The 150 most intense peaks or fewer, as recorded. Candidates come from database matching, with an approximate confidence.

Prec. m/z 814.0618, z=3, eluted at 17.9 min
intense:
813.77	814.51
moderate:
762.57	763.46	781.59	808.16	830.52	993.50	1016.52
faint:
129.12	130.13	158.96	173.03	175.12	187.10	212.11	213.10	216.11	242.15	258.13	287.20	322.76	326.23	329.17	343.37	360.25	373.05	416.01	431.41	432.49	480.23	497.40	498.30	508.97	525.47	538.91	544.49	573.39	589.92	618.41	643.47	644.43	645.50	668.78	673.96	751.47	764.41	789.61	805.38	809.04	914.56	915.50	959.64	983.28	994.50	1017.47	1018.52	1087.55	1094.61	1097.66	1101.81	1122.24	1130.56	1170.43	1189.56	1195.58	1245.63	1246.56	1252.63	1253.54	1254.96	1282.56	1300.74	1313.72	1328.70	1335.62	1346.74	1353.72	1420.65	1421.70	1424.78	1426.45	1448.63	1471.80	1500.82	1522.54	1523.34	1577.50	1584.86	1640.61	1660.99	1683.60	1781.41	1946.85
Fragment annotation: 175.12 = y1, 360.25 = y3, 431.41 = y4, 216.11 = y4 2+, 573.39 = y6, 287.20 = y6 2+, 644.43 = y7, 322.76 = y7 2+, 830.52 = y9, 959.64 = y10, 480.23 = y10 2+, 1016.52 = y11, 508.97 = y11 2+, 1087.55 = y12, 544.49 = y12 2+, 1245.63 = y14, 1346.74 = y15, 673.96 = y15 2+, 751.47 = b6, 993.50 = b8, 497.40 = b8 2+, 1094.61 = b9, 1195.58 = b10, 1252.63 = b11, 1353.72 = b12, 1424.78 = b13, 805.38 = b15 2+, 1328.70 = y15-H2O, 1335.62 = b12-H2O, 212.11 = a2, 808.16 = prec-H2O 3+, 645.50 = y7 iso1, 994.50 = b8 iso1, 1017.47 = y11 iso1, 1246.56 = y14 iso1, 1253.54 = b11 iso1
Leading candidate: [Gln->pyro-Glu]-QQREPELETTGTAGEGEAAAAGKR
Confidence: 99%
Modified residues: cyclisation to pyroglutamate on the N-terminus
Molecular formula: C99H162N32O40
Theoretical neutral mass: 2439.1626 Da
Error: +0.4 ppm
Explained intensity: 36%
Backbone bonds with an ion: 14 of 23
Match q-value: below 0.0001
Protein's organism: Mus musculus
Precursor neutral mass: 2439.164 Da

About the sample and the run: Origin (species): Mus musculus. Sample conditions: strain: TX1072 female embryonic stem cell line or derived clone; material: embryonic stem cell nuclear extract; extract: anti-FLAG immunoprecipitation, on-bead digest. The proteins underwent trypsin digestion. The instrument was Orbitrap Fusion, and the fragmentation method was HCD. MS2 resolution: low (0.5 m/z tolerance).